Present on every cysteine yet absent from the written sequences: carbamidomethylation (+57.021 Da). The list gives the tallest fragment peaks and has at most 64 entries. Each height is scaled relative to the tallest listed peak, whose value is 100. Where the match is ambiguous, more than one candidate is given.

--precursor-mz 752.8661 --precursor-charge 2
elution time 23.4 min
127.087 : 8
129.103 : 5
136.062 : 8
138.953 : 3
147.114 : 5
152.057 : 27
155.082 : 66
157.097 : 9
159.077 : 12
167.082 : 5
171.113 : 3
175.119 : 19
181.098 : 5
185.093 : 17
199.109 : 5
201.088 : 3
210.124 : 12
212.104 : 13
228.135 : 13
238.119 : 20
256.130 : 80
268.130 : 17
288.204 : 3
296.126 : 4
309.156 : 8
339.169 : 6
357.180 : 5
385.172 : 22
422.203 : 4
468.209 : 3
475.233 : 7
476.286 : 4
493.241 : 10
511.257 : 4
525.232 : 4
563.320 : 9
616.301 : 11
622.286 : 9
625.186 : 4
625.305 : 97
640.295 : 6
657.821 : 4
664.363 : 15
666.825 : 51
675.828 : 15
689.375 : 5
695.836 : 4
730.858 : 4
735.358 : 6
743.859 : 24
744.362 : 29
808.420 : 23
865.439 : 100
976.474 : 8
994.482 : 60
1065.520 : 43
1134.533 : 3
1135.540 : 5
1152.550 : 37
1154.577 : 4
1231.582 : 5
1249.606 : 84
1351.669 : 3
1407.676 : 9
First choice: PGTPSAEGGSTSSTLR
Match probability: 0.99
Not ruled out: none
Elemental formula: C60H101N19O26 | Calculated monoisotopic mass: 1503.7165 Da | Precursor mass error: +0.8 ppm | Matched intensity: 85% | Backbone bonds with an ion: 13 of 15 | Stretches of unproven order: G9-S10, S13-T14
Fragment matches: y1 = 175.119 | y2 = 288.204 | y4 = 476.286 | y5 = 563.320 | y6 = 664.363 | y8 = 808.420 | y9 = 865.439 | y10 = 994.482 | y11 = 1065.520 | y12 = 1152.550 | y13 = 1249.606 | y13²⁺ = 625.305 | y14²⁺ = 675.828 | y15 = 1407.676 | b2 = 155.082 | b3 = 256.130 | b6 = 511.257 | b7 = 640.295 | y10-H2O = 976.474 | y12-H2O = 1134.533 | y13-H2O²⁺ = 616.301 | y14-H2O²⁺ = 666.825 | b3-H2O = 238.119 | b5-H2O = 422.203 | b6-H2O = 493.241 | b7-H2O = 622.286 | a2 = 127.087 | a3 = 228.135 | p-H2O²⁺ = 743.859 | int PS-CO = 157.097 | int GT = 159.077 | int PS-H2O = 167.082 | int TP-CO = 171.113 | int TP-H2O = 181.098 | int PS = 185.093 | int TP = 199.109 | int AE = 201.088 | int TPSA = 357.180 | int PSAE = 385.172 | p-H2O²⁺ M+1 = 744.362

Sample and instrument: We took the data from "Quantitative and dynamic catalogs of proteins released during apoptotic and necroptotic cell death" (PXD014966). Sample organism: Homo sapiens. Experimental condition: time: 1 h; method: label-free. Enzymatic digestion was performed using trypsin. Fragmentation: HCD.